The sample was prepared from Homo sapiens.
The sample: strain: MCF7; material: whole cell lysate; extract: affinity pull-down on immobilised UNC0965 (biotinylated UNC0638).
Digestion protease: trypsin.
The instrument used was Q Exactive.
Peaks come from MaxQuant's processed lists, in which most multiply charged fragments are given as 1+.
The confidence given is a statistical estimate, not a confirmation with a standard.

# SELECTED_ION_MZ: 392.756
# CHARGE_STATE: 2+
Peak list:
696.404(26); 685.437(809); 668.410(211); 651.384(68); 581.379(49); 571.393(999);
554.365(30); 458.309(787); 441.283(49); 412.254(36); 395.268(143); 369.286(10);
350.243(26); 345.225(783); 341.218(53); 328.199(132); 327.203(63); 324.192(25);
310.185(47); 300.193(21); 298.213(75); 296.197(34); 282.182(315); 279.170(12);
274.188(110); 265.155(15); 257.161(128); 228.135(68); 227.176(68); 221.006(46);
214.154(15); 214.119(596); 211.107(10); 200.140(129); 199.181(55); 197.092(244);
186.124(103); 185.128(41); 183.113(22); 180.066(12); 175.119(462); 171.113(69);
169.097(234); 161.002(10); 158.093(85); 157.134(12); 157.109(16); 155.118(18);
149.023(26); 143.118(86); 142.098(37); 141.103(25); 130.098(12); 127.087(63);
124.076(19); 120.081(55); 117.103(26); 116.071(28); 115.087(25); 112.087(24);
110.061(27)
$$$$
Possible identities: {"VNLLAVR": "very high, 99%"}
Modifications: none
Cleavages seen: 6 of 6
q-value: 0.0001
Protein's organism: Homo sapiens
Neutral mass: 783.497 Da
Order taken from the database: none
Peaks accounted for:
175.119  y(1)
274.188  y(2)
345.225  y(3)
458.309  y(4)
571.393  y(5)
685.437  y(6)
214.119  b(2)
327.203  b(3)
157.109  y(1)-H2O
158.093  y(1)-NH3
257.161  y(2)-NH3
328.199  y(3)-NH3
441.283  y(4)-NH3
554.365  y(5)-NH3
668.410  y(6)-NH3
197.092  b(2)-NH3
186.124  a(2)
143.118  internal AV-CO
157.134  internal LA-CO
171.113  internal AV
185.128  internal LA
199.181  internal LL-CO
200.140  internal NL-CO
227.176  internal LL
228.135  internal NL
298.213  internal LLA
341.218  internal NLL
412.254  internal NLLA
112.087  immonium R-NH3